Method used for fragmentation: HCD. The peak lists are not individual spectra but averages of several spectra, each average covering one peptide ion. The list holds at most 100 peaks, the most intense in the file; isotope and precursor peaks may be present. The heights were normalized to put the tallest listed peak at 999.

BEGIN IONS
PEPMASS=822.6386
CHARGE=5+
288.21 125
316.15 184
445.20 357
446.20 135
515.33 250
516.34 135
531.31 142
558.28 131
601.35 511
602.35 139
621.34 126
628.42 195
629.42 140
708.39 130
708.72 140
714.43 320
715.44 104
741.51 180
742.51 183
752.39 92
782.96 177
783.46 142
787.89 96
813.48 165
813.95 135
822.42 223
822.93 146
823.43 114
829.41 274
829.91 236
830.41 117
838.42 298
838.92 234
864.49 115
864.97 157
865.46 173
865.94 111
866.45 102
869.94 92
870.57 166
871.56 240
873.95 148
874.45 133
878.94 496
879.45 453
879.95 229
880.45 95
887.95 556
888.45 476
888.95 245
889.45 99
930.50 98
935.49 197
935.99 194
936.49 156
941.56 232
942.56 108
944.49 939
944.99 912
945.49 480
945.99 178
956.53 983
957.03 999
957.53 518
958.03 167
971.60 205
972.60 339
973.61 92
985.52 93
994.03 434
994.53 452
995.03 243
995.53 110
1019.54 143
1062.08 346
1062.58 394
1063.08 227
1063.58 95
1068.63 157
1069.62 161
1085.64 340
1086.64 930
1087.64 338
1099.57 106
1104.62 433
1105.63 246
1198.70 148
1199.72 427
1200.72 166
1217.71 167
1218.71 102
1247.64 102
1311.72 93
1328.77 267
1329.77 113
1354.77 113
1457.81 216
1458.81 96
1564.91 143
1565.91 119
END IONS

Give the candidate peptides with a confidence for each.
EGLAHLMLATLDHGDTVLVPNPSYPIHIYGAVIAGAQVR
Match probability: 0.99

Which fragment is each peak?
957.03  y18^2+i
956.53  y18^2
944.49  b18^2
944.99  b18^2+i
887.95  b17^2
957.53  y18^2+2i
601.35  y6
878.94  b17-H2O^2
945.49  b18^2+2i
888.45  b17^2+i
879.45  b17-H2O^2+i
994.53  b19^2+i
994.03  b19^2
1104.62  y11
1062.58  y20^2+i
1062.08  y20^2
714.43  y7
838.42  b16^2
829.41  b16-H2O^2
1105.63  y11+i
888.95  b17^2+2i
995.03  b19^2+2i
829.91  b16-H2O^2+i
838.92  b16^2+i
941.56  y10
879.95  b17-H2O^2+2i
1063.08  y20^2+2i
935.49  b18-H2O^2
935.99  b18-H2O^2+i
316.15  internal-DTV
945.99  b18^2+3i
782.96  y15^2
865.46  b8
958.03  y18^2+3i
1217.71  y12
936.49  b18-H2O^2+2i
1564.91  y15
1019.54  b10-H2O
783.46  y15^2+i
708.72  y20^3+i
602.35  y6+i
708.39  y20^3
621.34  b6
1565.91  y15+i
830.41  b16-H2O^2+2i
864.49  y16^2
1354.77  y13
995.53  b19^2+3i
942.56  y10+i
1099.57  b21^2
715.44  y7+i
1218.71  y12+i
889.45  b17^2+3i
787.89  b15^2
880.45  b17-H2O^2+3i
1063.58  y20^2+3i
752.39  b7

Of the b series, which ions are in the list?
b6, b7, b8, b15, b16, b17, b18, b19 and b21.

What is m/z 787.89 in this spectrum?
m/z 787.89 is labelled b15^2, which refers to the first 15 residues (EGLAHLMLATLDHGD), charge 2+.